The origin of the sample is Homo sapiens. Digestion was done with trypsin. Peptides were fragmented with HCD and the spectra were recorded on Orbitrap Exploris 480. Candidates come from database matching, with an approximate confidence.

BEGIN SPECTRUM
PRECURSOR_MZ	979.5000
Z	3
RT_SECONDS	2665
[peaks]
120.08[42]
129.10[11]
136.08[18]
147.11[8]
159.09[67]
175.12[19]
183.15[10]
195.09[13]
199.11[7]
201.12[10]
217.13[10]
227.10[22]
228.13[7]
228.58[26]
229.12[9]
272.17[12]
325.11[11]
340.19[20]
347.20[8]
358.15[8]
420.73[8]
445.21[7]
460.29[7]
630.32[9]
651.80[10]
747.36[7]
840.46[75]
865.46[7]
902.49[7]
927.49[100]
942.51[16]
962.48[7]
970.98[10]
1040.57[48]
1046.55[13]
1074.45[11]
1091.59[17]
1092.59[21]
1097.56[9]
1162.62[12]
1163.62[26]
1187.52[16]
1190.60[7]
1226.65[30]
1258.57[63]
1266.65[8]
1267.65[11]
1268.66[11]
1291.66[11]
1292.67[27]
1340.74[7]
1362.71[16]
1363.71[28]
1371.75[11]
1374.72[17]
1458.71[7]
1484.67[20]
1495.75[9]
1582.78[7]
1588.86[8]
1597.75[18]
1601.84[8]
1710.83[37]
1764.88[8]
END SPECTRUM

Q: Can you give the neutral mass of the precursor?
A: That works out to 2935.478 Da: (m/z − 1.00728) × 3.

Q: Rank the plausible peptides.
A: [-17.0265]-QAPGNEDELHLAPELLWLSPLTEGAPR (prob. 99%)

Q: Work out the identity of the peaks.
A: 175.12 y1, 272.17 y2, 630.32 y6, 840.46 y8, 420.73 y8(2+), 927.49 y9, 1040.57 y10, 1226.65 y11, 1074.45 b10, 1258.57 b12, 1484.67 b14, 1597.75 b15, 1710.83 b16, 1291.66 y23-18(2+), 199.11 int(PE-28), 201.12 int(LS), 227.10 int(PE), 340.19 int(PEL), 159.09 imm. W
Probably mixed in: LDFSMAEALNQEFLATR, charge 2, m/z 978.48; its peaks: 229.12 b2, 347.20 y3, 460.29 y4, 1091.59 y9, 1162.62 y10